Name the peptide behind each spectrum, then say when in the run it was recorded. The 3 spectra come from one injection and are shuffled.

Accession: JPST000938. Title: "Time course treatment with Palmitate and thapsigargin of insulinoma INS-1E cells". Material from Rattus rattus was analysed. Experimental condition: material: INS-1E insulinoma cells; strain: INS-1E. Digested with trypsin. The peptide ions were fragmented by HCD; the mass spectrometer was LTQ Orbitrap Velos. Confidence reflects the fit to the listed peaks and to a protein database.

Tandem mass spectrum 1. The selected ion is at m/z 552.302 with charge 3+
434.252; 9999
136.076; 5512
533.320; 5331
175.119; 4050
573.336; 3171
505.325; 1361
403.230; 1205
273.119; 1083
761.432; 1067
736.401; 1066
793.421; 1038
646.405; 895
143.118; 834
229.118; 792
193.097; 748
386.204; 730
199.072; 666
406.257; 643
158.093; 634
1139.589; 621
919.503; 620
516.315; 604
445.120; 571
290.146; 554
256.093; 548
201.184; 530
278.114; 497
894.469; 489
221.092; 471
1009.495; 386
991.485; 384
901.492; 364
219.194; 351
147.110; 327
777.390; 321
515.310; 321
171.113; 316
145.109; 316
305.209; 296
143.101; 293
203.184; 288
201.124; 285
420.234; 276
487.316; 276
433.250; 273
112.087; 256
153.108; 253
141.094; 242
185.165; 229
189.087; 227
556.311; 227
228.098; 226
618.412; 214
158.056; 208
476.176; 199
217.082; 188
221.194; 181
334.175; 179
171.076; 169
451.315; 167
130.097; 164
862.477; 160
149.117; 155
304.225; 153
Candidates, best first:
1. [+304.2054]-EVIDTGYGILDR (prob. 99%)
What each peak is: y1+ 175.119, y2+ 290.146, y3+ 403.230, y4+ 516.315, y5+ 573.336, y6+ 736.401, y7+ 793.421, y8+ 894.469, y9+ 1009.495, b1+ 434.252, b2+ 533.320, b3+ 646.405, b4+ 761.432, b5+ 862.477, b6+ 919.503, b8+ 1139.589, y1-NH3+ 158.093, y2-NH3+ 273.119, y3-NH3+ 386.204, y5-NH3+ 556.311, y9-H2O+ 991.485, b2-H2O+ 515.310, b6-H2O+ 901.492, a1+ 406.257, a2+ 505.325, a3+ 618.412, internal-GI-CO 143.118, internal-GI 171.113, internal-DT-CO 189.087, internal-GY-CO 193.097, internal-DT-H2O 199.072, internal-ID-CO 201.124, internal-DT 217.082, internal-GY 221.092, internal-ID 229.118, internal-GYG 278.114, internal-YGI 334.175, R-NH3 immonium 112.087, Y immonium 136.076, cleaved tag 305.209
Retention time: 51.8 min

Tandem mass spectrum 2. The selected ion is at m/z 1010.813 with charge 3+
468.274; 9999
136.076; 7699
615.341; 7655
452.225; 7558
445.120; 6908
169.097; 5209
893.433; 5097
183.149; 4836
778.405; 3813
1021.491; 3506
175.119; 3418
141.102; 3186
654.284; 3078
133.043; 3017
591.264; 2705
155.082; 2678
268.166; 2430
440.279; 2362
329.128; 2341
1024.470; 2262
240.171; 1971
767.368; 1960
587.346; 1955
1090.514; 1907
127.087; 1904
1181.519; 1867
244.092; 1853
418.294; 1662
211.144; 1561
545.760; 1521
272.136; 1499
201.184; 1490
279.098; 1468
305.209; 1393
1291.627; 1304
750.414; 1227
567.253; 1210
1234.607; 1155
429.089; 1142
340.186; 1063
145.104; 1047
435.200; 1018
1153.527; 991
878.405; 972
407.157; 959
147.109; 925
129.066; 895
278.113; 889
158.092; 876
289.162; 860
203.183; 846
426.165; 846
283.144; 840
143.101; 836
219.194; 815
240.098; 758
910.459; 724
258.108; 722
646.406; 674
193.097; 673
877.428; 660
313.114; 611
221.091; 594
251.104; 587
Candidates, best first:
1. [+304.2054]-YFYDQC[+57.0215]PAVAGYGPIEQLSDYNR (prob. 99%)
What each peak is: y1+ 175.119, y2+ 289.162, y3+ 452.225, y4+ 567.253, y5+ 654.284, y6+ 767.368, y8+ 1024.470, y10+ 1234.607, y11+ 1291.627, b1+ 468.274, b2+ 615.341, b3+ 778.405, b4+ 893.433, b5+ 1021.491, b6+ 1181.519, y1-NH3+ 158.092, y2-NH3+ 272.136, y3-NH3+ 435.200, y7-NH3+ 878.405, a1+ 440.279, a2+ 587.346, a3+ 750.414, a6+ 1153.527, internal-GP-CO 127.087, internal-AG 129.066, internal-PA-CO 141.102, internal-GP 155.082, internal-PA 169.097, internal-PI-CO 183.149, internal-GY-CO 193.097, internal-PI 211.144, internal-GY 221.091, internal-EQ-H2O 240.098, internal-DQ 244.092, internal-YD-CO 251.104, internal-EQ 258.108, internal-PAV 268.166, internal-YN 278.113, internal-YD 279.098, internal-C[+57.0215]PA 329.128, internal-PIE 340.186, internal-YDQ 407.157, internal-FYD 426.165, C(cam) immonium 133.043, Y immonium 136.076, cleaved tag 305.209
Retention time: 58.0 min

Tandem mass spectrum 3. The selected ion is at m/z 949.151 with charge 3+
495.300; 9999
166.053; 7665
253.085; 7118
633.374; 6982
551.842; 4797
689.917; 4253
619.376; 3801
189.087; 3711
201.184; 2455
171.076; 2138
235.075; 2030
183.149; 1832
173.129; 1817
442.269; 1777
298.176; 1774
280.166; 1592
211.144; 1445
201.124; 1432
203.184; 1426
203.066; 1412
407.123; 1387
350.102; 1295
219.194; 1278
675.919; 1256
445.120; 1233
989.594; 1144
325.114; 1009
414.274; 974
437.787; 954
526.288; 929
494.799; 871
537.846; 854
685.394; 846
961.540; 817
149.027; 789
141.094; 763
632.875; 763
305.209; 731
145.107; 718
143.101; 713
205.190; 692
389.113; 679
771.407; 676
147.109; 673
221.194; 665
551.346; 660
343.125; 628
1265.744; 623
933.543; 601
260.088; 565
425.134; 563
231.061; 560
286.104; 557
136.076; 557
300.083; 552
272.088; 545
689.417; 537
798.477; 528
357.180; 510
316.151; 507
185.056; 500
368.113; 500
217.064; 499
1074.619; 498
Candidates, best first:
1. [+304.2054]-HK[+304.2054]DLYLPLSLDDSDSLGDSM[+15.9949] (prob. 99%)
What each peak is: y1+ 166.053, y2+ 253.085, y3+ 368.113, y4+ 425.134, b1+ 442.269, b2++ 437.787, b3+ 989.594, b3++ 495.300, b4++ 551.842, b5+ 1265.744, b5++ 633.374, b6++ 689.917, y2-CH4SO+ 189.087, y2-H2O+ 235.075, y3-H2O+ 350.102, y4-H2O+ 407.123, a1+ 414.274, internal-LS-CO 173.129, internal-LP-CO 183.149, internal-DS-H2O 185.056, internal-LS 201.124, internal-DS 203.066, internal-LP 211.144, internal-DD 231.061, internal-GDS 260.088, internal-PLS-H2O 280.166, internal-PLS 298.176, internal-SLD 316.151, internal-PLSLD 526.288, Y immonium 136.076, cleaved tag 305.209
Retention time: 53.4 min